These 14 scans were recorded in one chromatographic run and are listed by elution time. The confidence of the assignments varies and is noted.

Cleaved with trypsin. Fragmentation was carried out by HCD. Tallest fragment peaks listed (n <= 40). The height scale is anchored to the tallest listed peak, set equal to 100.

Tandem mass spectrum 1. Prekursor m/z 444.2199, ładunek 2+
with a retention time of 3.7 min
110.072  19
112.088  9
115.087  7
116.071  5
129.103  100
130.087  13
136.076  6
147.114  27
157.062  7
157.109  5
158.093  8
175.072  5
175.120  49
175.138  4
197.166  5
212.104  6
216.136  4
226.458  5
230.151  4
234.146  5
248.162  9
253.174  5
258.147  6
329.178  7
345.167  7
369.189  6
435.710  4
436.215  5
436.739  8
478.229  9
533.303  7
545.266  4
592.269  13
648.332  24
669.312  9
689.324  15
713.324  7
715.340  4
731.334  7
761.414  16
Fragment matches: none made
Candidate peptides: no reliable match

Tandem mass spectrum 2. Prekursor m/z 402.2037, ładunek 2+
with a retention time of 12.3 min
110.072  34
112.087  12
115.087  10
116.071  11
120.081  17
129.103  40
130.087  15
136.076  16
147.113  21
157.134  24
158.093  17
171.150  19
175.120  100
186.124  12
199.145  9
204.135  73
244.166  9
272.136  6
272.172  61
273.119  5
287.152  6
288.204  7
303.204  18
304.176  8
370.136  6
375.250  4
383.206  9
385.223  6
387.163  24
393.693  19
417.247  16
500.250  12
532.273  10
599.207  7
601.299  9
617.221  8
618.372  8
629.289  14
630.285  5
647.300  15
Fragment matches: none made
Candidate peptides: unknown

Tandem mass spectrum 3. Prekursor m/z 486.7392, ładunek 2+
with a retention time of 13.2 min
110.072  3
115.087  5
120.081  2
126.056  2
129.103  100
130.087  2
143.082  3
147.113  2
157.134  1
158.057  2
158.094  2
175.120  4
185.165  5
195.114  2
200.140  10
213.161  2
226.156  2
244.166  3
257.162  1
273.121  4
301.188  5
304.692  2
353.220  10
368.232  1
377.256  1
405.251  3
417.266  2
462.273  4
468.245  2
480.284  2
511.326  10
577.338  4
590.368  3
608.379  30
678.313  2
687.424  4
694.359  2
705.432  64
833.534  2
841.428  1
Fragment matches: none made
Candidate peptides: not identified

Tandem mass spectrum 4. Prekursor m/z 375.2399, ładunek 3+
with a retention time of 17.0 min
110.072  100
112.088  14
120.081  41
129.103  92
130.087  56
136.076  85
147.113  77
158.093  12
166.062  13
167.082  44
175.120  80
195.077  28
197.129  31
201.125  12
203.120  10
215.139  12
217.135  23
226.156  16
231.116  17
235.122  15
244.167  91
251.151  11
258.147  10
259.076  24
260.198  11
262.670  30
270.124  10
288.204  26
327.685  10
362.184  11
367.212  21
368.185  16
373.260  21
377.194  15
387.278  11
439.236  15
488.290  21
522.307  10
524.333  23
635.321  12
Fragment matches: 175.120 = y1; 262.670 = y4-NH3^2; 288.204 = y2; 524.333 = y4-NH3; 112.088 = immonium R-NH3; 158.093 = y1-NH3
Candidate peptides:
#1 RLEALRPIR (25%)

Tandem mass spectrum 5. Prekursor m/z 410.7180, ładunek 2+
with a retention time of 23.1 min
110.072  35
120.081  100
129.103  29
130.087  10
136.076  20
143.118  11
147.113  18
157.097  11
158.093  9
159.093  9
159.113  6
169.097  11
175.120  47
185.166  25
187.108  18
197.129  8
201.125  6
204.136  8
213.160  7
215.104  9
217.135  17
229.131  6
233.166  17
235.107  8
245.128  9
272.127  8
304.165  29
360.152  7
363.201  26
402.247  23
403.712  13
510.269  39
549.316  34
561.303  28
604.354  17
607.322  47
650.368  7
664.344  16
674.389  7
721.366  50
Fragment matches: 120.081 = immonium F; 721.366 = y7; 175.120 = y1; 549.316 = y5; 304.165 = internal FGV; 129.103 = a2; 402.247 = y4; 664.344 = y6; 157.097 = b2; 158.093 = y1-NH3; 272.127 = b3; 229.131 = y2-NH3
Candidate peptides:
#1 VGDFGVAR (90%)
Chemical formula: C36H57N11O11; Explained intensity: 45%; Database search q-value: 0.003

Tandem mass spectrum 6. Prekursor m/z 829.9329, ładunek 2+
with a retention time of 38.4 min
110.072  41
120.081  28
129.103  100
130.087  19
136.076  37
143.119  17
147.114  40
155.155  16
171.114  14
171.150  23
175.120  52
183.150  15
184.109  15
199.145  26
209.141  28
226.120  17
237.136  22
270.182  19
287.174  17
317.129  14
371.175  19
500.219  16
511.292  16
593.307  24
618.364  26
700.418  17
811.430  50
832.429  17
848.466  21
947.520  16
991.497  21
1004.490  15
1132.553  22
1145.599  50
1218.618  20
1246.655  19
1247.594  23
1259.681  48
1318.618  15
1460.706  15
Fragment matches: 129.103 = y1-H2O; 110.072 = immonium H; 147.114 = y1; 120.081 = immonium F; 130.087 = y1-NH3; 511.292 = b5
Candidate peptides:
#1 APRVSEGPSFHSFLK (20%)
#2 QAAEPQAVASLPTYGR (15%)
Looks chimeric with: VVAAADGAEELTVEER, 2+, precursor 829.92. Ions: 175.120 = y1; 199.145 = b2; 270.182 = b3; 1004.490 = y8; 1132.553 = y10; 1318.618 = y12

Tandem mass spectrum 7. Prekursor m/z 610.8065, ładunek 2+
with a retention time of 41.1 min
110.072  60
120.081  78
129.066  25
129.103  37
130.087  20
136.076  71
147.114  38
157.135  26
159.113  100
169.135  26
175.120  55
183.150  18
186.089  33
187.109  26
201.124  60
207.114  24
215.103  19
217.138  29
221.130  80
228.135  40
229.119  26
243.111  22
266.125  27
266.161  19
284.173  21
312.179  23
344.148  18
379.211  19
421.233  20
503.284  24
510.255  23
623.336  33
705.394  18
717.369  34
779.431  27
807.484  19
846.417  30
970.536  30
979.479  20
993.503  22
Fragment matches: 120.081 = immonium F; 136.076 = immonium Y; 110.072 = immonium H; 175.120 = y1; 228.135 = b3; 717.369 = y5; 846.417 = y6; 312.179 = y2
Candidate peptides:
#1 GGLFEYIEHR (75%)

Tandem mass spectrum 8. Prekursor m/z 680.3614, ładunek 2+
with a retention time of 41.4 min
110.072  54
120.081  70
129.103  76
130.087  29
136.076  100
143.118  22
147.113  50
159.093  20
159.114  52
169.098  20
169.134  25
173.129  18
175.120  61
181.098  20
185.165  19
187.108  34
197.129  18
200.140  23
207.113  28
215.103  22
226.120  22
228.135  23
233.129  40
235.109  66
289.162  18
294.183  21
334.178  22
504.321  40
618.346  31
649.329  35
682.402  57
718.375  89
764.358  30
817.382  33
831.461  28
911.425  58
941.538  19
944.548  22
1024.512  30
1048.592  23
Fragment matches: none made
Candidate peptides: unknown
Several fragments fit a peptide of similar m/z: YAVIFDAGSTGTR, 2+, precursor 679.34. Ions: 175.120 = y1; 235.109 = b2; 334.178 = b3; 649.329 = y7; 764.358 = y8; 911.425 = y9; 1024.512 = y10

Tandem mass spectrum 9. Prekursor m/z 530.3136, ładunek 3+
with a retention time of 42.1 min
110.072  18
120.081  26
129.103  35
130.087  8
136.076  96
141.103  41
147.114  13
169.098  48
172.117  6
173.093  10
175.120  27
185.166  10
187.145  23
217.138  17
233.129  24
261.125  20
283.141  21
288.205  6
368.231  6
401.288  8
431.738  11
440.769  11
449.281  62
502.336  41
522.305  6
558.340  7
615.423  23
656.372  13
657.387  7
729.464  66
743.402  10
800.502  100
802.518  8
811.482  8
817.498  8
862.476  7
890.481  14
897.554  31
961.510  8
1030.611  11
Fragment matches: none made
Candidate peptides: no reliable match
Several fragments fit a peptide of similar m/z: YPANITLLR, 2+, precursor 530.81. Ions: 175.120 = y1; 261.125 = b2; 288.205 = y2; 401.288 = y3; 502.336 = y4; 615.423 = y5; 729.464 = y6; 800.502 = y7; 897.554 = y8

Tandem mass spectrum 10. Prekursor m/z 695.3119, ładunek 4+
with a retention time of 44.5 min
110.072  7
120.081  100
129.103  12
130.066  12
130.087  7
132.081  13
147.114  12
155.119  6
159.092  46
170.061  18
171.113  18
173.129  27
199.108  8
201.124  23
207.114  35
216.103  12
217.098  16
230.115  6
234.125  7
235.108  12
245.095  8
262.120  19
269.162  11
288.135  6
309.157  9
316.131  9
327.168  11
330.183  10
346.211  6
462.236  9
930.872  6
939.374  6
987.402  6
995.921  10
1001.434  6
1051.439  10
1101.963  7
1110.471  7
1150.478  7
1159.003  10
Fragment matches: none made
Candidate peptides: no reliable match

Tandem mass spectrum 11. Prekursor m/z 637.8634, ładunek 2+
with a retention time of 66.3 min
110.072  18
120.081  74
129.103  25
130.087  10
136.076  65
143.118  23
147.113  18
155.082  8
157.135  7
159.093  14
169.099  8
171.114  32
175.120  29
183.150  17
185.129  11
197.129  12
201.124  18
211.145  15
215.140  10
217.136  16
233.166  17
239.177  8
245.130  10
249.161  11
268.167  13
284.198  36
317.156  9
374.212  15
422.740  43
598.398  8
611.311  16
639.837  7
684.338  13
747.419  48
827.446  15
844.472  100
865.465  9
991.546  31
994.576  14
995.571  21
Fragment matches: 844.472 = y7; 120.081 = immonium F; 747.419 = y6; 422.740 = y7^2; 284.198 = b3; 171.114 = b2; 991.546 = y8; 175.120 = y1; 143.118 = a2; 217.136 = internal FP-CO; 374.212 = y6^2; 827.446 = y7-NH3; 245.130 = internal FP
Candidate peptides:
#1 GLIFPPFTNIR (75%)

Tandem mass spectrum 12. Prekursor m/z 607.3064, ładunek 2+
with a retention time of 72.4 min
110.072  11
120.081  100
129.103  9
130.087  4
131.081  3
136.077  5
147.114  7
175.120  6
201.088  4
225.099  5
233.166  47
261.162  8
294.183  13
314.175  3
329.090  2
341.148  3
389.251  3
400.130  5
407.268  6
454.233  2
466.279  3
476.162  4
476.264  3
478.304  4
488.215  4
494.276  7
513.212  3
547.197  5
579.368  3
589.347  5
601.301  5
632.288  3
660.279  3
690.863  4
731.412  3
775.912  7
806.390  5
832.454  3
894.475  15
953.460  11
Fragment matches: none made
Candidate peptides: unidentified

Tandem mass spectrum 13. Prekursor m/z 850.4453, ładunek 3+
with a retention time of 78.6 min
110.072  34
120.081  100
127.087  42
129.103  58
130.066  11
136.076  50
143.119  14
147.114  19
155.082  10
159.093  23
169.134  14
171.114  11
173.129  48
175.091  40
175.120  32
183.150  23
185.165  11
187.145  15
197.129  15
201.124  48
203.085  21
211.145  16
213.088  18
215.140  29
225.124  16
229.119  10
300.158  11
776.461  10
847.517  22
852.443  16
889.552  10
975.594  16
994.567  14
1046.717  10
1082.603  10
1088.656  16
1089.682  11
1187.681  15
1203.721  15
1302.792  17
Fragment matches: 120.081 = immonium F; 175.091 = a2; 175.120 = y1; 847.517 = y7; 203.085 = b2; 1302.792 = y11; 1203.721 = y10; 994.567 = y17^2; 300.158 = internal GEL
Candidate peptides:
#1 AMETESLEQEVVDLKGELFLLR (90%)
Chemical formula: C112H185N27O38S; Explained intensity: 29%; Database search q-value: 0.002

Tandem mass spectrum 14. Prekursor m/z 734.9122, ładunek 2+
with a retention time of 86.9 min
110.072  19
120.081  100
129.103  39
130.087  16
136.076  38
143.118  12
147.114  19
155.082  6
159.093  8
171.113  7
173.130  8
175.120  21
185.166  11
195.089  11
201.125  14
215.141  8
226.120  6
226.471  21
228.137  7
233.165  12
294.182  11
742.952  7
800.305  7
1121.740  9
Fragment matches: none made
Candidate peptides: none found